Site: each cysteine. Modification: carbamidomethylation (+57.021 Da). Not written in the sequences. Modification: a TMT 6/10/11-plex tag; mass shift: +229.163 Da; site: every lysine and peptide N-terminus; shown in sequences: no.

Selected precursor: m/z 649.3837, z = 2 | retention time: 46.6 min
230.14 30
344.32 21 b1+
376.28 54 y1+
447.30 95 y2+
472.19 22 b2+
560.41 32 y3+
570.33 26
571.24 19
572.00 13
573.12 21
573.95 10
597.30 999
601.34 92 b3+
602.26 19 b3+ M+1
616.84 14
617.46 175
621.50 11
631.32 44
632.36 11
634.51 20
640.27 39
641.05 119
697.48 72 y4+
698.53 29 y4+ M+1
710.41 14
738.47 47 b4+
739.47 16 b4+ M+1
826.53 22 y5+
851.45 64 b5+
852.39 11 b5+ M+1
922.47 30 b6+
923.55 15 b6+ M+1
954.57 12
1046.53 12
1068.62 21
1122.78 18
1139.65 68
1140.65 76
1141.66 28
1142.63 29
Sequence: NQEHIAK
How sure: confident, 99%
PTMs: only the fixed ones
Chemical formula: C51[13C]8H98N14[15N]2O16
Error: -2.1 ppm
Explained intensity: 26%
Backbone bonds with an ion: 6 of 6
Protein match: Inositol 1,4,5-trisphosphate-gated calcium channel ITPR3 (ITPR3, Q14573)
Taxon: Homo sapiens
Order taken from the database: none

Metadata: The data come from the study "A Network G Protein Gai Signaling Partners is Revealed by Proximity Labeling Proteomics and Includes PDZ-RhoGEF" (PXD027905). The sample under study is from Homo sapiens. The digestion used trypsin. Which instrument and fragmentation? Orbitrap Fusion and CID. Expect fragment mass errors of up to 0.5 m/z.